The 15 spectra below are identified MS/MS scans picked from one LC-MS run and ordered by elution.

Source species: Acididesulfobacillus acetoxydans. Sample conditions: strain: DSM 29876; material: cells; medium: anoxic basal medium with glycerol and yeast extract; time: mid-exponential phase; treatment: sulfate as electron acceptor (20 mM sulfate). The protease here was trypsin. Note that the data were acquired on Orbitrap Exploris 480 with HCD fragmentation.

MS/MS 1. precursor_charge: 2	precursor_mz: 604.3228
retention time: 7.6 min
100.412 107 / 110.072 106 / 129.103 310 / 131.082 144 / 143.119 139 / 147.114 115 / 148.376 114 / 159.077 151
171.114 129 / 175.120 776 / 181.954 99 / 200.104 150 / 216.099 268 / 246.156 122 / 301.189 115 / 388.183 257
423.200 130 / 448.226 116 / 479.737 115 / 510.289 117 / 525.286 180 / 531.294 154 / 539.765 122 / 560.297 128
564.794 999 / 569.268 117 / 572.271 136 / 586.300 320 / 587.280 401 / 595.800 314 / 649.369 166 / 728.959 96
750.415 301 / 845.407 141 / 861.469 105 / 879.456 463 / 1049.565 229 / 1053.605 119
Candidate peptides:
1. SAGIETGGPYKK | very high, 99%
Mods: none
Error: +5.5 ppm
Explained intensity: 29%
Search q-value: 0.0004
Source protein: PrkA serine protein kinase C-terminal domain (DEACI_1900, A0A8S0XBH5)
Marked peaks: 879.456 is y8, 129.103 is y1-H2O, 750.415 is y7, 216.099 is b3, 1049.565 is y10, 525.286 is y10^2, 649.369 is y6, 159.077 is b2, 131.082 is a2, 147.114 is y1

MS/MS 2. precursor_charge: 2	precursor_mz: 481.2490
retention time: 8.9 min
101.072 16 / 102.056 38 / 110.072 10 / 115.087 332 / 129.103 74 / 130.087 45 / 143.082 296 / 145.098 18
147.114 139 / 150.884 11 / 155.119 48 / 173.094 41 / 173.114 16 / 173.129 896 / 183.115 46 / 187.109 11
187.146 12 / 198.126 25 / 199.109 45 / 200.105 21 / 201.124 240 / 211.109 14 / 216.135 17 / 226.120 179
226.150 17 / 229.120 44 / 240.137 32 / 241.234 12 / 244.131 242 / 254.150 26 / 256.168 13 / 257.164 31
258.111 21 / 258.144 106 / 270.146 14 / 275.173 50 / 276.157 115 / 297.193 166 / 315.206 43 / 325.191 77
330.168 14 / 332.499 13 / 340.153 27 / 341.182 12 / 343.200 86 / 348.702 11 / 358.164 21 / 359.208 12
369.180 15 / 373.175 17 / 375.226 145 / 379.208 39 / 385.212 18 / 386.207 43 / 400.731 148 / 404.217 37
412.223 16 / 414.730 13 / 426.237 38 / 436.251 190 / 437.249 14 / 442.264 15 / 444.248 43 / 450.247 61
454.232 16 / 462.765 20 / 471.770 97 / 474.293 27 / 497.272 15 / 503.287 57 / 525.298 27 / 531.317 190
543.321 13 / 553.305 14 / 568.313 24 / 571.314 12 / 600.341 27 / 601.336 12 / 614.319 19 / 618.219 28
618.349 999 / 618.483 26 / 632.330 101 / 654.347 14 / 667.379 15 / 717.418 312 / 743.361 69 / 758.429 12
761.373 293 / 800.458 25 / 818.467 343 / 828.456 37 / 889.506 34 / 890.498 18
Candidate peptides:
1. SLEEVEQK | very high, 99%
Mods: none
Error: +7.3 ppm
Explained intensity: 31%
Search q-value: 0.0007
Source protein: DNA-directed RNA polymerase subunit alpha (rpoA, A0A8S0W1Z5)
Marked peaks: 173.129 is a2, 761.373 is y6, 201.124 is b2, 147.114 is y1, 258.144 is y2-NH3, 632.330 is y5, 129.103 is y1-H2O, 743.361 is y6-H2O, 503.287 is y4, 275.173 is y2, 183.115 is b2-H2O, 130.087 is y1-NH3, 386.207 is y3-H2O, 102.056 is Imm-E, 404.217 is y3, 257.164 is y2-H2O, 340.153 is internal EEV-H2O, 358.164 is internal EEV, 614.319 is y5-H2O, 101.072 is Imm-Q, 330.168 is b3
Likely interfering peptide: AATVSGVVEK/2 at m/z 480.77, with 143.082 is b2, 244.131 is b3, 276.157 is y2, 343.200 is b4, 375.226 is y3, 474.293 is y4, 531.317 is y5, 618.349 is y6, 717.418 is y7, 818.467 is y8, 889.506 is y9

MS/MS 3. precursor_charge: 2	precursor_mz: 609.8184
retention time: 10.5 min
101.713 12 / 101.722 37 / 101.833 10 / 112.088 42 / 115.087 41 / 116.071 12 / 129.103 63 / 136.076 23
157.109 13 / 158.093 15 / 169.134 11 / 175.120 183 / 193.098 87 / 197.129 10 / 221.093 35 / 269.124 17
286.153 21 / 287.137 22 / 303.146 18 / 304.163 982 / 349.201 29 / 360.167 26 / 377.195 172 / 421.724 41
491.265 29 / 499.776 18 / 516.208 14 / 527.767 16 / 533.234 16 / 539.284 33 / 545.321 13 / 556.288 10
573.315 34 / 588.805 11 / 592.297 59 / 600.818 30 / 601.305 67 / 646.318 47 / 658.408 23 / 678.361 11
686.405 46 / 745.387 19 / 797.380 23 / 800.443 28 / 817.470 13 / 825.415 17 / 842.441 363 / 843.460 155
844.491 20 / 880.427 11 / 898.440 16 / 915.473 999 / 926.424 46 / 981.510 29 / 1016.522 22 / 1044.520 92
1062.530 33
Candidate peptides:
1. GYRPVINDER | very high, 99%
Mods: none
Error: +5.7 ppm
Explained intensity: 86%
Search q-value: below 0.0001
Source protein: N-acyl-L-amino acid amidohydrolase (DEACI_0801, A0A8S0X6S2)
Marked peaks: 915.473 is b8, 304.163 is y2, 842.441 is y7, 175.120 is y1, 377.195 is b3, 1044.520 is b9, 193.098 is a2, 601.305 is precursor-NH3^2, 646.318 is y5, 686.405 is b6, 112.088 is Imm-R-NH3, 421.724 is y7^2, 221.093 is b2, 573.315 is b5, 539.284 is internal PVIND, 600.818 is precursor-H2O^2, 491.265 is y8-NH3^2, 981.510 is y8-NH3, 349.201 is a3, 800.443 is b7, 360.167 is b3-NH3, 136.076 is Imm-Y, 658.408 is a6, 287.137 is y2-NH3, 1016.522 is a9, 286.153 is y2-H2O, 745.387 is y6, 499.776 is y8^2, 825.415 is y7-NH3, 898.440 is b8-NH3, 533.234 is y4, 158.093 is y1-NH3, 516.208 is y4-NH3, 157.109 is y1-H2O, 545.321 is a5, 169.134 is internal PV-CO, 556.288 is b5-NH3, 197.129 is internal PV

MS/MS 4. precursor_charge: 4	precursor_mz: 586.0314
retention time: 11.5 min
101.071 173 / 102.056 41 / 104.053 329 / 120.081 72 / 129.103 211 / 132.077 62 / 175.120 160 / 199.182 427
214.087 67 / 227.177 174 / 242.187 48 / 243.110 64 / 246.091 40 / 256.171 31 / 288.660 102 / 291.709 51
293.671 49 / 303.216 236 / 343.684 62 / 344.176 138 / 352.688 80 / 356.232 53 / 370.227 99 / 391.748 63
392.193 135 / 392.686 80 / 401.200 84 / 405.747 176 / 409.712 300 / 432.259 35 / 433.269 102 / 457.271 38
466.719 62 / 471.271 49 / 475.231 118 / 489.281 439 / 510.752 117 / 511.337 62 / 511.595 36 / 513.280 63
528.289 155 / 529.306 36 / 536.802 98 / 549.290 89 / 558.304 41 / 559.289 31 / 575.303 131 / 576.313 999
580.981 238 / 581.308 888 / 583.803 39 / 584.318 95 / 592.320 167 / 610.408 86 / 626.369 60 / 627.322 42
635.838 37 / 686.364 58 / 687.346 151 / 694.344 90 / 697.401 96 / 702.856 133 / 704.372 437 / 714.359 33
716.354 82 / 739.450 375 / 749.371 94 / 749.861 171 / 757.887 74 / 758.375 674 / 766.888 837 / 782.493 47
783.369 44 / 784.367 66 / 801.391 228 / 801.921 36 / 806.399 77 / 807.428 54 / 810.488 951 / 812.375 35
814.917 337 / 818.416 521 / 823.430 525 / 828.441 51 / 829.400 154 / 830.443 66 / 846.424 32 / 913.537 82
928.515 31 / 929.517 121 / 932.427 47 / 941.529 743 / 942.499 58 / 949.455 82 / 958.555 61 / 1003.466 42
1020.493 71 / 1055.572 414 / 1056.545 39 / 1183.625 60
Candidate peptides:
1. FM(+15.99)SNTNKAPTFAENGEPGKER | high, 90%
Mods: oxidation on M2
Error: +6.8 ppm
Explained intensity: 8%
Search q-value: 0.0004
Source protein: GTPase Obg (obg, A0A8S0X2Q7)
Marked peaks: 489.281 is y4, 104.053 is Imm-M, 175.120 is y1, 716.354 is y13^2, 120.081 is Imm-F, 293.671 is y5^2, 471.271 is y4-H2O, 102.056 is Imm-E, 432.259 is y3
Likely interfering peptide: LLQRVEAMNQSGEKR/3 at m/z 586.98, with 227.177 is b2, 303.216 is y2, 511.337 is b4, 576.313 is y5, 610.408 is b5, 704.372 is y6, 739.450 is b6, 810.488 is b7, 818.416 is y7, 941.529 is b8, 949.455 is y8, 1020.493 is y9, 1055.572 is b9, 1183.625 is b10

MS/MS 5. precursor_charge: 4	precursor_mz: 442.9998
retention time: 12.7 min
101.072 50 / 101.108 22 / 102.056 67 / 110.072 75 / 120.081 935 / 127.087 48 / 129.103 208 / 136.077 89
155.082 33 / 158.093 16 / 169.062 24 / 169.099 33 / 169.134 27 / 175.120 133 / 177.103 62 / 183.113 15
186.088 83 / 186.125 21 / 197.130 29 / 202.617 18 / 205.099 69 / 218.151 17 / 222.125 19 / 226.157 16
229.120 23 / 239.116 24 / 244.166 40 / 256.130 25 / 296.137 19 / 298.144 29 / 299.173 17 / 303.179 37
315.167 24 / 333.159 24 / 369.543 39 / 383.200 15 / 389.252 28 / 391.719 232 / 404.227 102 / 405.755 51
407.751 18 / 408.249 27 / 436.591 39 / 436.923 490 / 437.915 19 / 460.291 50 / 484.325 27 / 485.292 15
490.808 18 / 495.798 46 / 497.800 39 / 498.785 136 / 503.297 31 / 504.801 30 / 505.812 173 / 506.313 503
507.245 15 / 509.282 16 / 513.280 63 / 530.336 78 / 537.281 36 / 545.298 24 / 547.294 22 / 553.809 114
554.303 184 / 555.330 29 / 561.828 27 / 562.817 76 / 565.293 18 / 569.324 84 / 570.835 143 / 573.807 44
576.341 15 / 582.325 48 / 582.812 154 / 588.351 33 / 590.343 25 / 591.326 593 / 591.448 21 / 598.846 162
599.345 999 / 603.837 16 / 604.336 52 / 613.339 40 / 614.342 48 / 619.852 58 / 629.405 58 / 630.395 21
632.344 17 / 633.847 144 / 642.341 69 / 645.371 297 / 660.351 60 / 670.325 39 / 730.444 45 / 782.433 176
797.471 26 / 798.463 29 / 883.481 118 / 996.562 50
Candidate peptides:
1. RVPSRLTPTEEVTGAR | high, 90%
Mods: none
Error: +6.2 ppm
Explained intensity: 19%
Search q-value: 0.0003
Source protein: 3-isopropylmalate dehydratase (DEACI_0558, A0A8S0XX40)
Marked peaks: 120.081 is b2-NH3^2, 633.847 is b11^2, 175.120 is y1, 404.227 is y4, 569.324 is b10^2, 102.056 is Imm-E, 405.755 is b7^2, 495.798 is b9-H2O^2, 303.179 is y3, 503.297 is y5, 504.801 is b9^2, 202.617 is y4^2, 632.344 is y6, 158.093 is y1-NH3
Likely interfering peptide: FGQLTHGQATIR/3 at m/z 443.58, with 205.099 is b2, 333.159 is b3, 389.252 is y3, 460.291 is y4, 547.294 is b5, 588.351 is y5, 645.371 is y6, 782.433 is y7, 883.481 is y8, 996.562 is y9

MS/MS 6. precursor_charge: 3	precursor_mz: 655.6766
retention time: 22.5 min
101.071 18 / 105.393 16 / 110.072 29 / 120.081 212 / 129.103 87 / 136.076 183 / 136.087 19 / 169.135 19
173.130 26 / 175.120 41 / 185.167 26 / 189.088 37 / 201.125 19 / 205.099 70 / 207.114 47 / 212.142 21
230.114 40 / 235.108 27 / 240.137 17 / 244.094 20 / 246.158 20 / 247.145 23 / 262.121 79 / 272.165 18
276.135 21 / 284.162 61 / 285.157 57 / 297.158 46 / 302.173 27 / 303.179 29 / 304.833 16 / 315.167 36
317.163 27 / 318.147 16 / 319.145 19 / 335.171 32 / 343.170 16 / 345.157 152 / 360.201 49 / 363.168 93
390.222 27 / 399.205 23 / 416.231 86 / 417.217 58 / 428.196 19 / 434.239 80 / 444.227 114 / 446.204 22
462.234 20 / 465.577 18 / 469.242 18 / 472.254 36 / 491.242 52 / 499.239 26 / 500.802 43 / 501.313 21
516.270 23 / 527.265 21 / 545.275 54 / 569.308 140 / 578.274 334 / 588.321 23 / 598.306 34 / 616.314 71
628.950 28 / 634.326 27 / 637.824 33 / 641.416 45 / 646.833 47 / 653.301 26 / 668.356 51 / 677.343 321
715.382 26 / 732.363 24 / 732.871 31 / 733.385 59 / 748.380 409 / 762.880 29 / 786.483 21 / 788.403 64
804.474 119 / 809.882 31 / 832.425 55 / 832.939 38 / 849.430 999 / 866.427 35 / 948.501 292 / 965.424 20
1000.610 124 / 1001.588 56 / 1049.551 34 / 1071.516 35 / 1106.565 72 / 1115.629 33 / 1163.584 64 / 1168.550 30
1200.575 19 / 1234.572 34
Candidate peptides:
1. TSLAQEGYDPVYGARPLK | high, 90%
Mods: none
Error: +3.9 ppm
Explained intensity: 15%
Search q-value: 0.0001
Source protein: Chaperone protein ClpB (clpB, A0A8S0WGE1)
Marked peaks: 136.076 is Imm-Y, 1000.610 is y9, 804.474 is y7, 129.103 is y1-H2O, 788.403 is y14-NH3^2, 284.162 is b3-H2O, 832.425 is y15^2, 668.356 is y12^2, 641.416 is y6, 500.802 is y9^2, 189.088 is b2, 1115.629 is y10, 732.871 is y13^2, 302.173 is b3, 965.424 is b9, 101.071 is Imm-Q
Likely interfering peptide: FGGTVTAVSMGGAR/2 at m/z 655.83, with 175.120 is y1, 205.099 is b2, 246.158 is y2, 262.121 is b3, 303.179 is y3, 360.201 is y4, 363.168 is b4, 462.234 is b5, 491.242 is y5, 578.274 is y6, 634.326 is b7, 677.343 is y7, 733.385 is b8, 748.380 is y8, 849.430 is y9, 948.501 is y10, 1049.551 is y11, 1106.565 is y12, 1163.584 is y13

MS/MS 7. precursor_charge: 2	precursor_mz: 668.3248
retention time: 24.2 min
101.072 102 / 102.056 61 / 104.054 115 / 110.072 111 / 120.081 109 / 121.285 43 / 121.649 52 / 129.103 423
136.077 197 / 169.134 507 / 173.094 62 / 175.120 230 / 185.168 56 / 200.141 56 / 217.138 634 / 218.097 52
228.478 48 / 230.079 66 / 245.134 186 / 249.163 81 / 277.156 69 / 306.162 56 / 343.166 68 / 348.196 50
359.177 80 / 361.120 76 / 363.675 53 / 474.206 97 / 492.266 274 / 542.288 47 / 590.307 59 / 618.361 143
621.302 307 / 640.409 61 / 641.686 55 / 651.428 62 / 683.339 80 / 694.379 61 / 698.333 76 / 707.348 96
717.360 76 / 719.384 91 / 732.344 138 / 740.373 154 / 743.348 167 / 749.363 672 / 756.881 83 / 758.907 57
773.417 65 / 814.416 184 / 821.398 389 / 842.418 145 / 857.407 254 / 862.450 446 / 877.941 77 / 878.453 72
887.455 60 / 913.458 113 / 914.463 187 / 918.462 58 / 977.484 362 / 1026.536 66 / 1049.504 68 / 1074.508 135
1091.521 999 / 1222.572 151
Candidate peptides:
1. LMNDLQESVMR | very high, 99%
Mods: none
Error: +2.1 ppm
Explained intensity: 52%
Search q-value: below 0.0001
Source protein: Chemotaxis protein CheA (DEACI_0275, A0A8S0VYF8)
Marked peaks: 1091.521 is y9, 749.363 is y6, 217.138 is a2, 862.450 is y7, 977.484 is y8, 621.302 is y5, 492.266 is y4, 175.120 is y1, 245.134 is b2, 1222.572 is y10, 732.344 is y6-NH3, 1074.508 is y9-NH3, 104.054 is Imm-M, 101.072 is Imm-Q, 474.206 is b4, 359.177 is b3, 361.120 is internal MND, 698.333 is b6-NH3, 343.166 is internal NDL, 230.079 is internal ND, 102.056 is Imm-E, 306.162 is y2

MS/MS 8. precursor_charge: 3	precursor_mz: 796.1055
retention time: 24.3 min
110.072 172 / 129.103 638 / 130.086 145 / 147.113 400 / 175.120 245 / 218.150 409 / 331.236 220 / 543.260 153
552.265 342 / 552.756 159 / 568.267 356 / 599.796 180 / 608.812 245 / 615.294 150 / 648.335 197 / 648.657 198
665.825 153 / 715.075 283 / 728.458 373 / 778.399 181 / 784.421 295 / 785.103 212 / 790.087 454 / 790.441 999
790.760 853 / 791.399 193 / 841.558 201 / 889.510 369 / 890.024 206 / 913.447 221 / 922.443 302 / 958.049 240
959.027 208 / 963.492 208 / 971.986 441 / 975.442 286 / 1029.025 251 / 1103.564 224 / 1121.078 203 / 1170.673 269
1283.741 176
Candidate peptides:
1. EDLNHTGAHKINNTLGQVLLAK | very high, 99%
Mods: none
Error: +7.6 ppm
Explained intensity: 53%
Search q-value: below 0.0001
Source protein: Tryptophan synthase beta chain (trpB, A0A8S0VXM0)
Marked peaks: 129.103 is y1-H2O, 790.087 is precursor-H2O^3, 971.986 is b18^2, 218.150 is y2, 147.113 is y1, 728.458 is y7, 889.510 is y17^2, 552.265 is b10^2, 922.443 is b17^2, 975.442 is b9, 1170.673 is y11, 608.812 is b11^2, 958.049 is y18^2, 913.447 is b17-H2O^2, 331.236 is y3, 963.492 is b18-NH3^2, 841.558 is y8, 599.796 is b11-H2O^2, 110.072 is Imm-H, 665.825 is b12^2, 543.260 is b10-H2O^2, 130.086 is y1-NH3

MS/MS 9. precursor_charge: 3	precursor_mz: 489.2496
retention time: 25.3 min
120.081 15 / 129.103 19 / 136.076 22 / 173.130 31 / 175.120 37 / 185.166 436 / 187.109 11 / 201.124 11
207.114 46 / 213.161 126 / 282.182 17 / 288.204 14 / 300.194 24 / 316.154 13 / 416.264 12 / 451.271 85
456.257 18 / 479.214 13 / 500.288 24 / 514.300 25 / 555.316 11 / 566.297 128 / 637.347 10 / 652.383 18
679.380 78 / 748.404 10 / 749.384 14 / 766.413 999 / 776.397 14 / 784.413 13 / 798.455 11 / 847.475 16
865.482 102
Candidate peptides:
1. SFYGVQFHPEVR | high, 90%
Mods: none
Error: +8.2 ppm
Explained intensity: 48%
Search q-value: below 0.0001
Source protein: GMP synthase [glutamine-hydrolyzing] (guaA, A0A8S0VWK5)
Marked peaks: 766.413 is y6-H2O, 207.114 is a2, 175.120 is y1, 500.288 is y4, 136.076 is Imm-Y, 120.081 is Imm-F, 784.413 is y6, 637.347 is y5
Likely interfering peptide: LVSIDYIR/2 at m/z 489.79, with 213.161 is b2, 288.204 is y2, 300.194 is b3, 566.297 is y4, 679.380 is y5, 865.482 is y7

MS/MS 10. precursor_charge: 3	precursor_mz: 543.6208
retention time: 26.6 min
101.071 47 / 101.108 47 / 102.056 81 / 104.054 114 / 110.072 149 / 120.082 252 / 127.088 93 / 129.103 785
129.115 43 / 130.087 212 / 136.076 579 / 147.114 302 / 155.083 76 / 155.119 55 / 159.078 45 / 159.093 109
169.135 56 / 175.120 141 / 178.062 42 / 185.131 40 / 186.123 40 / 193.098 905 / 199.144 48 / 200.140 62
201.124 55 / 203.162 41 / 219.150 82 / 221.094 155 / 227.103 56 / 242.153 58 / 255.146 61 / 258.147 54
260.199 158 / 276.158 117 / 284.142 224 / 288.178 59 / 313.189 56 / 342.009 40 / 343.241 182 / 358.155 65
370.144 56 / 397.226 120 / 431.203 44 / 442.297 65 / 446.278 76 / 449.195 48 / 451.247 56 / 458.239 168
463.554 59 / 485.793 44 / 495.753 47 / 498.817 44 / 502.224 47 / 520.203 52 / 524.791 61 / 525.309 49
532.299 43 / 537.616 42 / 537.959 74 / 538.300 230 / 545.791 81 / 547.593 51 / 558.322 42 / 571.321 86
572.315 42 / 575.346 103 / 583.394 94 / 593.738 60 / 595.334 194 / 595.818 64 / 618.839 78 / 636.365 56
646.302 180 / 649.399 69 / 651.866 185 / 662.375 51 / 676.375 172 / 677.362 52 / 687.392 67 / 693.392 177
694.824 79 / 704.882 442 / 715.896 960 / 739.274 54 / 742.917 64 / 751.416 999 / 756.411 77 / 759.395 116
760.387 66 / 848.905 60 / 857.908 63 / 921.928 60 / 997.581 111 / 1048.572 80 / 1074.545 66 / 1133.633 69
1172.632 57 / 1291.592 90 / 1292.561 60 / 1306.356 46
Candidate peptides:
1. GYGPEQGYKFLIEK | high, 90%
Mods: none
Error: +9.8 ppm
Explained intensity: 35%
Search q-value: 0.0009
Source protein: LL-diaminopimelate aminotransferase (dapL, A0A8S0WVK0)
Marked peaks: 193.098 is a2, 129.103 is y1-H2O, 136.076 is Imm-Y, 704.882 is y12^2, 147.114 is y1, 120.082 is Imm-F, 130.087 is y1-NH3, 676.375 is y11^2, 221.094 is b2, 276.158 is y2, 997.581 is y8, 102.056 is Imm-E, 618.839 is y10-H2O^2, 649.399 is y5, 258.147 is y2-H2O, 101.071 is Imm-Q, 101.108 is Imm-K, 537.616 is precursor-H2O^3, 186.123 is y3-H2O^2

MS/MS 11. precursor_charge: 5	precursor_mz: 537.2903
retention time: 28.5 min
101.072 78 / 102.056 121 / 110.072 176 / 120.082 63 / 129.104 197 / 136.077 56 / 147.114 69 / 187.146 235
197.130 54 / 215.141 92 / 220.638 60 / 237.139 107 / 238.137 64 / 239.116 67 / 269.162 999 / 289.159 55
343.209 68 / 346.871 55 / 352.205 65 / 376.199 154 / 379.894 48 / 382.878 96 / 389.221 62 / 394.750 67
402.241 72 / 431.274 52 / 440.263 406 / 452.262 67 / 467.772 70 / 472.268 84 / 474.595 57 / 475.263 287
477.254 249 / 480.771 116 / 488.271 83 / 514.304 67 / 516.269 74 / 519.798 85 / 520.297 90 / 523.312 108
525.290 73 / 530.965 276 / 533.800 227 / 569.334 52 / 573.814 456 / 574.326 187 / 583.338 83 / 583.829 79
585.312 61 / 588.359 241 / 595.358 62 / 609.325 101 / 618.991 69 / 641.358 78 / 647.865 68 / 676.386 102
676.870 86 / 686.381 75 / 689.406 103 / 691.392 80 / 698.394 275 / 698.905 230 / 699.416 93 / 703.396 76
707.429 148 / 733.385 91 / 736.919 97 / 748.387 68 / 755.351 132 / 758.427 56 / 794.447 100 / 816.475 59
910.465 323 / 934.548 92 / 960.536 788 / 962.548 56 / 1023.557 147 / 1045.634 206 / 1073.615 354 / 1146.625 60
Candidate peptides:
1. HVLHTVHELVEGNAPDYQIKSPAK | high, 90%
Mods: none
Error: +8.4 ppm
Explained intensity: 26%
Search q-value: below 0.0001
Source protein: Carbon monoxide dehydrogenase (DEACI_1305, A0A8S0WZ83)
Marked peaks: 573.814 is y10^2, 477.254 is b8^2, 533.800 is b9^2, 129.104 is y1-H2O, 574.326 is b10-H2O^2, 110.072 is Imm-H, 102.056 is Imm-E, 237.139 is b2, 609.325 is y11^2, 382.878 is y10^3, 215.141 is y6^3, 934.548 is y8, 733.385 is b13^2, 583.338 is b10^2, 101.072 is Imm-Q, 525.290 is y9^2, 402.241 is y4, 467.772 is y8^2, 147.114 is y1, 647.865 is b11^2, 389.221 is b10^3, 1146.625 is y10, 136.077 is Imm-Y
Likely interfering peptide: TLGRFQLSGIPPAPR/3 at m/z 537.31, with 343.209 is y3, 440.263 is y4, 703.396 is b6, 707.429 is y7, 816.475 is b7, 960.536 is b9, 1073.615 is b10

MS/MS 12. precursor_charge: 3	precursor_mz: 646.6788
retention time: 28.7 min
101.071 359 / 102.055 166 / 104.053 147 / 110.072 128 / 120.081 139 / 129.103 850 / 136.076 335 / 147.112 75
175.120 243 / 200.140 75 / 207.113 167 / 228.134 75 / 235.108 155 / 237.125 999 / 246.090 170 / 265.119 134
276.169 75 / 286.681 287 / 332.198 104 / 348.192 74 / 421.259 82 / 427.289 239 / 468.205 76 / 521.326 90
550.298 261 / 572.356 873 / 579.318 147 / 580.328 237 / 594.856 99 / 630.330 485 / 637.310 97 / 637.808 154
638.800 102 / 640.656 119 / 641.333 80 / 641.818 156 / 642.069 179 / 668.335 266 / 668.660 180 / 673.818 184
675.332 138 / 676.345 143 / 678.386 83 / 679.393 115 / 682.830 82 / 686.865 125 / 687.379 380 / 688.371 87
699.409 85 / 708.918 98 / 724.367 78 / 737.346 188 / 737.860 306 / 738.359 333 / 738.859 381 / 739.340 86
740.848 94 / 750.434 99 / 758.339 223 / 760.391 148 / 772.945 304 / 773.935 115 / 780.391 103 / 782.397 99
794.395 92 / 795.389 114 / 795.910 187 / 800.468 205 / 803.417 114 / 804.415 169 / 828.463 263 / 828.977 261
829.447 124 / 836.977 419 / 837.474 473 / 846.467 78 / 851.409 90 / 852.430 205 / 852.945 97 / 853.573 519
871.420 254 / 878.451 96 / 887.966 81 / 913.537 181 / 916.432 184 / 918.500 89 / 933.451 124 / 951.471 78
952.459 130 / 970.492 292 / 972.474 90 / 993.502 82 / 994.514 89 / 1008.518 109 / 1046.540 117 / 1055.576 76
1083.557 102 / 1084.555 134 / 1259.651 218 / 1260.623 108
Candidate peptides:
1. YALAFIPAEARAEMEKK | high, 90%
Mods: none
Error: +3.4 ppm
Explained intensity: 19%
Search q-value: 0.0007
Source protein: YvlB/LiaX N-terminal domain-containing protein (DEACI_0703, A0A8S0WLK9)
Marked peaks: 129.103 is y1-H2O, 630.330 is y11^2, 136.076 is Imm-Y, 1259.651 is y11, 795.910 is y14^2, 207.113 is a2, 102.055 is Imm-E, 235.108 is b2, 760.391 is y13^2, 104.053 is Imm-M, 120.081 is Imm-F, 686.865 is y12^2, 829.447 is b8-H2O, 679.393 is b6, 887.966 is y16^2, 147.112 is y1, 348.192 is b3

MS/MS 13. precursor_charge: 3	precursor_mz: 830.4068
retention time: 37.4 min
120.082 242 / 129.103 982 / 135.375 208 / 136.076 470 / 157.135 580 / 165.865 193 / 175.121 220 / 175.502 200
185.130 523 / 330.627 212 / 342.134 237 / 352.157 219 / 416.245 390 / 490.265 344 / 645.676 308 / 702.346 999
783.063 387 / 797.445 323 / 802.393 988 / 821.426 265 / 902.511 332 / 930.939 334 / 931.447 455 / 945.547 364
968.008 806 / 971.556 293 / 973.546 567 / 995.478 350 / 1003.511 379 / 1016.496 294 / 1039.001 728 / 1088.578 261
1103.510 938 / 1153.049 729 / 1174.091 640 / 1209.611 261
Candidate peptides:
1. ALVESELNVAMRDFPDPDISDR | high, 90%
Mods: none
Error: +3.3 ppm
Explained intensity: 35%
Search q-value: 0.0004
Source protein: Uncharacterized protein (DEACI_0527, A0A8S0Y244)
Marked peaks: 702.346 is y6, 1103.510 is y19^2, 1153.049 is y20^2, 1039.001 is y18^2, 157.135 is a2, 185.130 is b2, 995.478 is y17^2, 490.265 is y4, 120.082 is Imm-F, 175.121 is y1

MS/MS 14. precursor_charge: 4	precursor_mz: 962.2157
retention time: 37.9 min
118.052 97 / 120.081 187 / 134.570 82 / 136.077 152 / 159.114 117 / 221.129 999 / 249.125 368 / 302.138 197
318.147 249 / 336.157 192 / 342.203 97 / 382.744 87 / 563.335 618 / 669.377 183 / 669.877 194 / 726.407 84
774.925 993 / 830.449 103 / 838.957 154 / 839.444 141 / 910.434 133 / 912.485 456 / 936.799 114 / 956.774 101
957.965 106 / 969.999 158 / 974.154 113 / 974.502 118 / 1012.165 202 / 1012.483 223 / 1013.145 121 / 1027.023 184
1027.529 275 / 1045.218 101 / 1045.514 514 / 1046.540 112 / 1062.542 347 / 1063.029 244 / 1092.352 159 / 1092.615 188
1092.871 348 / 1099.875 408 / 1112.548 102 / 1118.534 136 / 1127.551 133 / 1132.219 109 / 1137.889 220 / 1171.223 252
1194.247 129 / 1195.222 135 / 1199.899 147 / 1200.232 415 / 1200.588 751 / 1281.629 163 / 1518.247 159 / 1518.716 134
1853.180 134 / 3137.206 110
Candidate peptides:
1. TFSVDYVDNDKYFQANDFQPNPDAPWIERVVR | high, 90%
Mods: none
Error: +5.6 ppm
Explained intensity: 55%
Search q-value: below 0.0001
Source protein: asparagine synthase (glutamine-hydrolyzing) (DEACI_2460, A0A8S0WZ31)
Marked peaks: 221.129 is a2, 774.925 is y13^2, 563.335 is y9^2, 912.485 is y15^2, 1200.232 is y30^3 13C, 249.125 is b2, 1062.542 is y18^2, 1027.529 is y17^2 13C, 318.147 is b3-H2O, 1137.889 is y28^3, 1012.165 is y25^3, 302.138 is internal SVD, 669.877 is y11^2 13C, 336.157 is b3, 120.081 is Imm-F, 1027.023 is y17^2, 669.377 is y11^2, 1281.629 is y21^2, 969.999 is y16^2, 838.957 is y14^2, 136.077 is Imm-Y, 1199.899 is y30^3, 957.965 is precursor-NH3^4, 830.449 is y14-NH3^2, 726.407 is y12^2

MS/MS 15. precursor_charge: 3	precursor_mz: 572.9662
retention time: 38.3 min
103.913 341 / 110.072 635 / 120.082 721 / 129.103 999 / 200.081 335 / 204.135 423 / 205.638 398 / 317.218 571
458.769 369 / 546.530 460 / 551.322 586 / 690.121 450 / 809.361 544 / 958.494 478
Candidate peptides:
1. VGDVHDWPFIYALGK | high, 90%
Mods: none
Error: +5.6 ppm
Explained intensity: 61%
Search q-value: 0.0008
Source protein: Acetyltransferase (DEACI_0230, A0A8S0W591)
Marked peaks: 129.103 is a2, 120.082 is Imm-F, 110.072 is Imm-H, 551.322 is y5, 317.218 is y3, 809.361 is b7, 204.135 is y2